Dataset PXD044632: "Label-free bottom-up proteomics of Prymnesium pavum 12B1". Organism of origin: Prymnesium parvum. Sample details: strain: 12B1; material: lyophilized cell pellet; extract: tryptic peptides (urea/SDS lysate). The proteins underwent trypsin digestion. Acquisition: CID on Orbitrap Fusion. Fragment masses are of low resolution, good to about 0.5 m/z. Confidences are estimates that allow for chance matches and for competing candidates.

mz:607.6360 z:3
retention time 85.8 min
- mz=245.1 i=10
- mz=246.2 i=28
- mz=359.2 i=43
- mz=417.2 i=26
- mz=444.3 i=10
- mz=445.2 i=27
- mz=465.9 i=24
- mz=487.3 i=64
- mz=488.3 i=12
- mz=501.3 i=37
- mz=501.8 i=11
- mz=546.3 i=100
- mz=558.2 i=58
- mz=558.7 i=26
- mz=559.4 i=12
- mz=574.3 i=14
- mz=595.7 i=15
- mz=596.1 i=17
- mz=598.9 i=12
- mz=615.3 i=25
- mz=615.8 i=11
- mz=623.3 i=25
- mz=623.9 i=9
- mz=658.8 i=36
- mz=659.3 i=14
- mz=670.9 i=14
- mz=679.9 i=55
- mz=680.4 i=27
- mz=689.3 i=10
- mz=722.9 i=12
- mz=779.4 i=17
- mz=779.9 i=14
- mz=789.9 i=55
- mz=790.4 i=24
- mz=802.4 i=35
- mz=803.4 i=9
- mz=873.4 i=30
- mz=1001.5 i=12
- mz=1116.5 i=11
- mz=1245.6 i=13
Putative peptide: ELGYEDIAKDEAQLAR, high, 99%
Mods: none
Calculated mass: 1819.8952 Da
Precursor error: -5.0 ppm
Matched intensity: 66%
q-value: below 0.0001
From protein: 2-isopropylmalate synthase (AB1Y20_001976, A0AB34J9P6)
Position in protein: 879-894
Protein's organism: Prymnesium parvum
Observed mass: 1819.886 Da
Peaks accounted for:
y4: 487.3
y10++ or y5: 558.2
y12++: 679.9
y14++: 789.9
y3: 359.2
y9++: 501.3
b12-H2O++: 658.8
y7: 802.4
b8-H2O: 873.4
y2: 246.2
b4-H2O: 445.2
b11-H2O++: 623.3
y11++: 615.3
y8++: 465.9
b14-H2O++: 779.4
y12-H2O++: 670.9
b5-H2O: 574.3
b11-H2O: 1245.6
y9: 1001.5
b13-H2O++: 722.9
y4 isotope: 488.3
b10-H2O: 1116.5
b6-H2O: 689.3
y7 isotope: 803.4